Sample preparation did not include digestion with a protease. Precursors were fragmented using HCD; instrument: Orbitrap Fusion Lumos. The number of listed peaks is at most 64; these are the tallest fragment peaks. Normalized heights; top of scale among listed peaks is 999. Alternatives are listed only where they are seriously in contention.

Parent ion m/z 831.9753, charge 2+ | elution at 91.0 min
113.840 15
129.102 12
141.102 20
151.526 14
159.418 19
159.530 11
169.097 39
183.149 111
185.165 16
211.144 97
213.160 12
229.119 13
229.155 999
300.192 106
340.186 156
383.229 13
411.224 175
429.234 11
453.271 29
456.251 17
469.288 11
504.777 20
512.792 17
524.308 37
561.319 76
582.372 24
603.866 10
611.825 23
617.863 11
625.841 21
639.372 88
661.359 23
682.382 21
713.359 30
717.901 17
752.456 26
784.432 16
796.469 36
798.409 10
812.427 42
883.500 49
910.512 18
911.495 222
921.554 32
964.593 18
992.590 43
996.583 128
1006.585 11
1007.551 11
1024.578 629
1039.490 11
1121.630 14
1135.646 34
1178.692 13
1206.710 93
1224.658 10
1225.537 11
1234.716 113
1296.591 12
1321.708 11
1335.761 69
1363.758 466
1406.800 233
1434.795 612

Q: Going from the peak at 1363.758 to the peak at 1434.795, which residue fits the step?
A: Peak-to-peak difference 71.037; matches alanine (A), residue mass 71.037.

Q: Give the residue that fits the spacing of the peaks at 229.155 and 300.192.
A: The peaks are 71.037 apart, matching alanine (A) with residue mass 71.037.

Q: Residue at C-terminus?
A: L/I, leucine or isoleucine.

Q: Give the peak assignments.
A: 229.16 [y2+] | 1024.58 [b9+] | 1434.80 [b13+] | 1363.76 [b12+] | 1406.80 [a13+] | 911.50 [b8+] | 411.22 [y4-H2O+] | 340.19 [int PIE] | 996.58 [a9+] | 1234.72 [b11+] | 300.19 [y3+] | 211.14 [y2-H2O+] | 639.37 [y6+] | 561.32 [b10++] | 1335.76 [y12+] | 883.50 [a8+] | 812.43 [b7+] | 169.10 [int AP] | 524.31 [y5-H2O+] | 713.36 [b6+] | 453.27 [int LPIE] | 752.46 [y7+] | 682.38 [b12++] | 141.10 [int AP-CO] | 456.25 [b8++] | 717.90 [b13++] | 512.79 [b9++] | 784.43 [a7+] | 185.17 [int VL-CO] | 1121.63 [b10+] | 229.12 [b2+] | 213.16 [int VL] | 1007.55 [b9-NH3+] | 429.23 [y4+] | 617.86 [b11++] | 469.29 [int NRVV]

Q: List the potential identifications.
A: LDVDNRVVLPIEAPI
P(correct): 0.99
Close rivals: nothing close

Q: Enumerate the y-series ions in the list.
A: y2, y3, y4, y6, y7 and y12.

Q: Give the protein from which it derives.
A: Cytochrome c oxidase subunit 2 (MT-CO2, P00403), residues 136 to 150.

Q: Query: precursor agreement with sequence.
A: With a calculated m/z of 831.9749, the error comes to +0.5 ppm.